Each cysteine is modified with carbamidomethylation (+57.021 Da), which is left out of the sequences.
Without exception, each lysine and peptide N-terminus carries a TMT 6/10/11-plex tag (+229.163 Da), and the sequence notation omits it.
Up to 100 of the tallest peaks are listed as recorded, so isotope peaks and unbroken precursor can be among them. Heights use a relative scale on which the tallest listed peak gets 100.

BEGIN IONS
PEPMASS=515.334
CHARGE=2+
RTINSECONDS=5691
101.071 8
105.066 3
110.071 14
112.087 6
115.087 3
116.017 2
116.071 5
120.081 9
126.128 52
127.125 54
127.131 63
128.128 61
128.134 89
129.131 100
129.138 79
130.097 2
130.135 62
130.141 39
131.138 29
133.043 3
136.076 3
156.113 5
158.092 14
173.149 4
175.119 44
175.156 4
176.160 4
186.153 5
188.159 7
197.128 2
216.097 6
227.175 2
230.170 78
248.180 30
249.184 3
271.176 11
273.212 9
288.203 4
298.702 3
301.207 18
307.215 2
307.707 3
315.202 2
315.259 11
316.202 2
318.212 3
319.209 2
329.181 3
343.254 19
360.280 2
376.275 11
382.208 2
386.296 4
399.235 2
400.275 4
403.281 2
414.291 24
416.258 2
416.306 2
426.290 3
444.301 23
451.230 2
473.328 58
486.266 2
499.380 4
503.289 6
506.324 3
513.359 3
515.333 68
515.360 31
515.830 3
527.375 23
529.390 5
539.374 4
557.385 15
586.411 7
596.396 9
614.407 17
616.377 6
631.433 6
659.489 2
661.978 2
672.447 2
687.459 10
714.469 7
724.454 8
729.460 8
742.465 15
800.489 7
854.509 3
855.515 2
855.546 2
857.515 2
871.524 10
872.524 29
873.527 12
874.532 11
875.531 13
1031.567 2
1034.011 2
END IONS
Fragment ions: 175.119 y1 +R, 288.203 y2 +L, 416.258 y3 +Q, 503.289 y4 +S, 616.377 y5 +L, 729.460 y6 +L, 301.207 b1 +A, 414.291 b2 +L, 527.375 b3 +L, 614.407 b4 +S, 742.465 b5 +Q, 855.546 b6 +L, 158.092 y1-NH3, 271.176 y2-NH3, 399.235 y3-NH3, 486.266 y4-NH3, 596.396 b4-H2O, 724.454 b5-H2O, 273.212 a1, 386.296 a2, 499.380 a3, 586.411 a4, 714.469 a5, 506.324 parent-H2O++, 515.333 parent++, 329.181 int LSQ, 101.071 immonium Q, 112.087 immonium R-NH3, 230.170 tag ion, 126.128 reporter, 127.125 reporter, 127.131 reporter, 128.128 reporter, 128.134 reporter, 129.131 reporter, 129.138 reporter, 130.135 reporter, 130.141 reporter, 131.138 reporter, 515.830 parent++ 13C
Leading candidate: ALLSQLR
Probability correct: 99%
Formula: C43[13C]4H85N12[15N]O12
Theoretical neutral mass: 1028.6545 Da
Bond coverage: 6 of 6
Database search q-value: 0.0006
Protein match: Solute carrier family 12 member 9 (Slc12a9, Q99MR3)
Organism: Mus musculus
Order not fixed by the main ion series: none

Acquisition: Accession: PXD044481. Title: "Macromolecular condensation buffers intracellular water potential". The material is from Mus musculus. Sample conditions: material: primary lung fibroblasts; tmt channels: control, hypoosmotic, hyperosmotic, low temperature, high temperature (duplicates) mixed in one run. The proteins had been digested by trypsin. Instrument: Q Exactive (fragmentation by HCD).